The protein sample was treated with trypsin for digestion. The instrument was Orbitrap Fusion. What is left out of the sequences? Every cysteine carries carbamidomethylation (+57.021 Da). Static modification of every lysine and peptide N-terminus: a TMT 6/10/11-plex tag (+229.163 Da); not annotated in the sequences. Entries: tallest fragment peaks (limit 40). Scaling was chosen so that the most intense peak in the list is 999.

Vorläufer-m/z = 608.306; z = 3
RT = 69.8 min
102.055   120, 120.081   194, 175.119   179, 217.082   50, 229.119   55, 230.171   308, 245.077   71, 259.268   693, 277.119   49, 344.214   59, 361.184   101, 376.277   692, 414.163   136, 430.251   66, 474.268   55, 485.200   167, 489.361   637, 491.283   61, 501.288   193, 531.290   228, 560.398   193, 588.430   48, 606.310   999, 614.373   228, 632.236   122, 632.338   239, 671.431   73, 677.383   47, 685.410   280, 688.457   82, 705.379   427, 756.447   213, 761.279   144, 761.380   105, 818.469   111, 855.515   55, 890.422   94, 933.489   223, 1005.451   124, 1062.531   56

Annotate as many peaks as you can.
175.12 → y1
361.18 → y3
474.27 → y4
531.29 → y5
632.34 → y6
761.38 → y7
890.42 → y8
1005.45 → y9
344.21 → b1
491.28 → b2
606.31 → b3
705.38 → b4
818.47 → b5
933.49 → b6
1062.53 → b7
677.38 → a4
217.08 → internal DE-28
229.12 → internal LD
245.08 → internal DE
102.06 → immonium E
120.08 → immonium F
230.17 → whole tag

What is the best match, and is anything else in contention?
NFDVLDEETGLADR (0.99)

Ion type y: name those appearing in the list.
y1, y3, y4, y5, y6, y7, y8 and y9.

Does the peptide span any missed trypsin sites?
No site was missed.